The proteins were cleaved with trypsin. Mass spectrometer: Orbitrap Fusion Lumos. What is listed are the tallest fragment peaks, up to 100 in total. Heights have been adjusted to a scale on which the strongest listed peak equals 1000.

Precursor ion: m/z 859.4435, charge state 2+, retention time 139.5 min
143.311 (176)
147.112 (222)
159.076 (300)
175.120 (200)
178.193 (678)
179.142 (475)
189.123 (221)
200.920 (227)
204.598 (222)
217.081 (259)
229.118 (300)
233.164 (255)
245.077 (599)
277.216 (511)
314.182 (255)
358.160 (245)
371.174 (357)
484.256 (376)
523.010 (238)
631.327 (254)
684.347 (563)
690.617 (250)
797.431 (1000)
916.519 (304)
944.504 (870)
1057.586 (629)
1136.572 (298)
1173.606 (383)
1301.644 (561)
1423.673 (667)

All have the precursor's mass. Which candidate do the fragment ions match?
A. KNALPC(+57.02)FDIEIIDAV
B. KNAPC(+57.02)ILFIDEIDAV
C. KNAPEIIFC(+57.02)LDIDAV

B (KNAPC(+57.02)ILFIDEIDAV).

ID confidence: 0.99
Peak labels: {"y2": 189.123, "b3": 314.182, "internal-IDE": 358.160, "internal-PC(+57.02)I": 371.174, "internal-PC(+57.02)IL": 484.256, "internal-PC(+57.02)ILF": 631.327, "b6": 684.347, "b7": 797.431, "b8": 944.504, "b9": 1057.586, "b11": 1301.644}